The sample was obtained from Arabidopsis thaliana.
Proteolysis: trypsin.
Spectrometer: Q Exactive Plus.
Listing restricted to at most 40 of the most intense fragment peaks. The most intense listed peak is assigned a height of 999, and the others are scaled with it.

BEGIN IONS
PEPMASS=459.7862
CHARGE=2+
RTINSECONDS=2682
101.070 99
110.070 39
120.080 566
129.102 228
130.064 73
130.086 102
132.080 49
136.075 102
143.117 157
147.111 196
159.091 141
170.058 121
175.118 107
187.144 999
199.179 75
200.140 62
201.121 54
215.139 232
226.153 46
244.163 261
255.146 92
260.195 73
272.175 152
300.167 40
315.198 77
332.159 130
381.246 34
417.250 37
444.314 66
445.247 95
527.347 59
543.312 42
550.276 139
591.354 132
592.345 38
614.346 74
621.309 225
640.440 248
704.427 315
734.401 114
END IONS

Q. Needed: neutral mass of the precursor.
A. A neutral mass of 917.558 Da follows from (m/z − 1.00728) × 2.

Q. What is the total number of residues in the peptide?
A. Its length is 8 residues.

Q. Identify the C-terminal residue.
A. K, lysine.

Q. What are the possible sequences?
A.
  TLIM[Oxidation]ALLK (confidence 0.95)

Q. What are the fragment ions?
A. 129.102 y1-H2O, 130.086 y1-NH3, 147.111 y1, 187.144 a2, 215.139 b2, 260.195 y2, 332.159 internal IM[Oxidation]A, 444.314 y4, 445.247 internal LIM[Oxidation]A, 527.347 y5-CH4SO, 591.354 y5, 704.427 y6

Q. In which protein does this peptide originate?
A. Replication factor C subunit 3 (RFC3, Q8VXX4), residues 49 to 56 (other genes whose proteins hold it: 3).

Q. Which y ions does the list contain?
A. y1, y2, y4, y5 and y6.